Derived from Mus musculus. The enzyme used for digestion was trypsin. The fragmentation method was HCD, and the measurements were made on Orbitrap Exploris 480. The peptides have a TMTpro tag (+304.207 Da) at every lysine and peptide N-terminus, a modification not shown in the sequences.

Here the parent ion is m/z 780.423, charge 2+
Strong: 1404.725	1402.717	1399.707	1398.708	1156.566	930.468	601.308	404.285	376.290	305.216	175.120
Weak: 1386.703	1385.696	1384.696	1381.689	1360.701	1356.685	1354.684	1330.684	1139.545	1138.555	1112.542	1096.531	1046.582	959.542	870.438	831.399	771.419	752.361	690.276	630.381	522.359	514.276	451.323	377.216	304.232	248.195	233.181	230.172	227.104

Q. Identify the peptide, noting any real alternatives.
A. VPEVTESHTTR
Estimated confidence: 99%
Close rivals: -

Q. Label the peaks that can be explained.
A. 1156.57 -> y10 | 404.29 -> b1 | 376.29 -> a1 | 305.22 -> whole tag | 601.31 -> y5 | 930.47 -> y8 | 175.12 -> y1 | 1139.55 -> y10-NH3 | 630.38 -> b3 | 1138.56 -> y10-H2O | 227.10 -> PE internal | 514.28 -> y4 | 959.54 -> b6 | 771.42 -> parent-H2O++ | 377.22 -> y3 | 1046.58 -> b7 | 831.40 -> y7

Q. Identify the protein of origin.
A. Microtubule-associated protein 1A (Map1a, Q9QYR6), residues 1905 to 1915.

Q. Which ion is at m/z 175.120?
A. Identity of m/z 175.120: y1 - the last residue (R), charge 1+.

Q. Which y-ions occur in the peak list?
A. y1, y3, y4, y5, y7, y8 and y10.

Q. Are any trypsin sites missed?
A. Zero.